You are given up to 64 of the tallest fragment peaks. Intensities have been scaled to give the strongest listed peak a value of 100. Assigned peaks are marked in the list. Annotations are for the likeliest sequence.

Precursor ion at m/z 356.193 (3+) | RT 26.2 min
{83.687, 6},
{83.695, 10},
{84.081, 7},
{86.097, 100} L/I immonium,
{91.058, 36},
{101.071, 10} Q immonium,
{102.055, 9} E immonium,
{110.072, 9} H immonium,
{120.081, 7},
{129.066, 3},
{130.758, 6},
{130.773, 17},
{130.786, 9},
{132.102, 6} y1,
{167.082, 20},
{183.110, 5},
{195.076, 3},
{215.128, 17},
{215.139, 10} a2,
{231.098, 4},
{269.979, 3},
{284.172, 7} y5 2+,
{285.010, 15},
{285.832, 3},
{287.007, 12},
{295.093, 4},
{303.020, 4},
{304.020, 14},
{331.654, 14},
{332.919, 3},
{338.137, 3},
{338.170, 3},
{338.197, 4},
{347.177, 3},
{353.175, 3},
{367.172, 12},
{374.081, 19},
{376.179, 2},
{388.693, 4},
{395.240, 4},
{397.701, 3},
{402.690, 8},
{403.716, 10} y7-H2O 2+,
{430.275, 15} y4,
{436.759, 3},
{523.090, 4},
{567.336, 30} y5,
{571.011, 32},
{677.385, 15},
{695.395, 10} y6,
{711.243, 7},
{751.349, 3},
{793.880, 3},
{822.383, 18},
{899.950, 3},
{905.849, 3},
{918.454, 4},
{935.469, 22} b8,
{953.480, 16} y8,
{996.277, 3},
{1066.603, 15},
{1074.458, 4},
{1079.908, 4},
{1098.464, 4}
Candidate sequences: {"LEEQHRAAL": "99%"}
Modified residues: none
Formula: C45H75N15O15
Calculated mass: 1065.5567 Da
Intensity explained: 38%
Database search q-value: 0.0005
Protein match: Plectin (PLEC, Q15149)
Residues: 2738-2746
Organism: Homo sapiens
Residues whose order the peaks leave open: R6-A8

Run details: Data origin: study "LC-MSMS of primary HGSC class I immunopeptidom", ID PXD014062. The analysed material came from Homo sapiens. The sample: material: ovarian tumor tissue; clinical group: high-grade serous ovarian carcinoma; extract: MHC class I immunoprecipitated peptides (W6/32). The peptides were not produced by a protease digestion step. The spectra were recorded on Q Exactive HF.